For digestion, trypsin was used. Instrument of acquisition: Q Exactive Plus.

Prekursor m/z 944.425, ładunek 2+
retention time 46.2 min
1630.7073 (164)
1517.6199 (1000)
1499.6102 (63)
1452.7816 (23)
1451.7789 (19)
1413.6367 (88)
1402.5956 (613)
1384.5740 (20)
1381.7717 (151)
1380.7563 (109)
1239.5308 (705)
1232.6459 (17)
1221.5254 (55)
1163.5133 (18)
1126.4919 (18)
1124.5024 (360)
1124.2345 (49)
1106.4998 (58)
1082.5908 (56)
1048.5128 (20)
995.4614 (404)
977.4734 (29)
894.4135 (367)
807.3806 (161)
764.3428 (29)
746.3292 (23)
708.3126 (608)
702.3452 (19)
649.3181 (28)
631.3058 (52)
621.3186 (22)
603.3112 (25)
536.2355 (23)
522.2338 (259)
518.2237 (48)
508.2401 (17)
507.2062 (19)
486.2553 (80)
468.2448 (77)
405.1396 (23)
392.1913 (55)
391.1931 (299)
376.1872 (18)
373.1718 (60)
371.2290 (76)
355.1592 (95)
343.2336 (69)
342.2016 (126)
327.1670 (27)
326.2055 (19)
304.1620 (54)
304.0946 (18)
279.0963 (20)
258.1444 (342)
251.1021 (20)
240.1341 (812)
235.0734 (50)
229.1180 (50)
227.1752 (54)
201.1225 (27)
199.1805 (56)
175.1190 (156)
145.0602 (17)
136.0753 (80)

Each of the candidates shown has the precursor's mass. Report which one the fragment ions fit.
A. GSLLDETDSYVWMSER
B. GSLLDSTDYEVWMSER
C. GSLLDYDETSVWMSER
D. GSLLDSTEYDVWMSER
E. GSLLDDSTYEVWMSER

It's C: GSLLDYDETSVWMSER.

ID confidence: 0.99
Assigned peaks: 136.08: imm. Y; 145.06: b2; 175.12: y1; 199.18: LL-CO internal; 201.12: SL internal; 227.18: LL internal; 229.12: LD internal; 240.13: b3-H2O; 251.10: DY-CO internal; 258.14: b3; 279.10: DY internal; 304.16: y2; 342.20: LLD internal; 343.23: a4; 371.23: b4; 391.19: y3; 468.24: b5-H2O; 486.26: b5; 507.21: LDYD internal; 522.23: y4; 631.31: b6-H2O; 649.32: b6; 708.31: y5; 746.33: b7-H2O; 764.34: b7; 807.38: y6; 894.41: y7; 995.46: y8; 1106.50: y9-H2O; 1124.50: y9; 1221.53: y10-H2O; 1239.53: y10; 1384.57: y11-H2O; 1402.60: y11; 1499.61: y12-H2O; 1517.62: y12; 1630.71: y13